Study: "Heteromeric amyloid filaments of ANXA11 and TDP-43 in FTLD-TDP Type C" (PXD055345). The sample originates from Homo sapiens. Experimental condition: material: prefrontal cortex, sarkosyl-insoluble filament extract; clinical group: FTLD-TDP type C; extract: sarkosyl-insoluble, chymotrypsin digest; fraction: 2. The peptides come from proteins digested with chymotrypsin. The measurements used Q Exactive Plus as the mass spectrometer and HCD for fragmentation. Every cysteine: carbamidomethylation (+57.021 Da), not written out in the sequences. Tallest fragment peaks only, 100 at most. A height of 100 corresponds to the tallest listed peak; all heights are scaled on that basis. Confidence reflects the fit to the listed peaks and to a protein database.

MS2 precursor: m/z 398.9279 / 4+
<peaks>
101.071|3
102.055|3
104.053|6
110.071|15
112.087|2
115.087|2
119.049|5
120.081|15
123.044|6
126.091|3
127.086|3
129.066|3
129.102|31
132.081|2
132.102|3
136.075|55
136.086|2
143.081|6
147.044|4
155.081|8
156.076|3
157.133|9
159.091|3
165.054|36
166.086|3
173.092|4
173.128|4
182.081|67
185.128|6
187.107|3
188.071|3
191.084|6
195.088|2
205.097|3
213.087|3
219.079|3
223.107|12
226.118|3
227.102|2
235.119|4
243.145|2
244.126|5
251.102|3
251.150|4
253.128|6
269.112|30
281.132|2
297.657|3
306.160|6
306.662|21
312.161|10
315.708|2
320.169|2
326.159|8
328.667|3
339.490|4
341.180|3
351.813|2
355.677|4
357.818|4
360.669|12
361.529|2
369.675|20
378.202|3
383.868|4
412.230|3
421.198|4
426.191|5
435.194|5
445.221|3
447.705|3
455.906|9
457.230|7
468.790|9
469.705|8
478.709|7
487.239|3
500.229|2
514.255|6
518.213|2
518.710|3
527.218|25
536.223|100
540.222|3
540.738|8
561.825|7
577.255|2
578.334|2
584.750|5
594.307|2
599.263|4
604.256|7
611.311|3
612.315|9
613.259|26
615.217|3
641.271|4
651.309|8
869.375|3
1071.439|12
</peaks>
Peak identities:
- 104.053: immonium M
- 110.071: immonium H
- 112.087: immonium R-NH3
- 127.086: int. PG-CO
- 136.075: immonium Y
- 155.081: int. PG
- 182.081: y1
- 187.107: int. VS
- 191.084: int. SM-CO
- 195.088: int. HG
- 213.087: int. DP
- 219.079: int. SM
- 226.118: int. GVS-H2O
- 244.126: int. GVS
- 251.102: y2-H2O
- 269.112: y2
- 320.169: b2
- 326.159: b5^2
- 341.180: int. PGVS
- 357.818: b9^3
- 360.669: b6-H2O^2
- 369.675: b6^2
- 426.191: b7-H2O^2
- 435.194: b7^2
- 457.230: b3
- 469.705: b8-H2O^2
- 478.709: b8^2
- 514.255: b4
- 527.218: b9-H2O^2
- 536.223: b9^2
- 540.222: y10^2
- 584.750: b10^2
- 604.256: b11-H2O^2
- 613.259: b11^2
- 651.309: b5
- 869.375: b7
- 1071.439: b9
Potential peptides:
1. RYHGHSMSDPGVSY (prob. 99%)
Molecular formula: C68H97N21O22S; Precursor mass error: -0.8 ppm; Explained intensity: 59%; Backbone bonds with an ion: 12 of 13; Observed mass: 1591.682 Da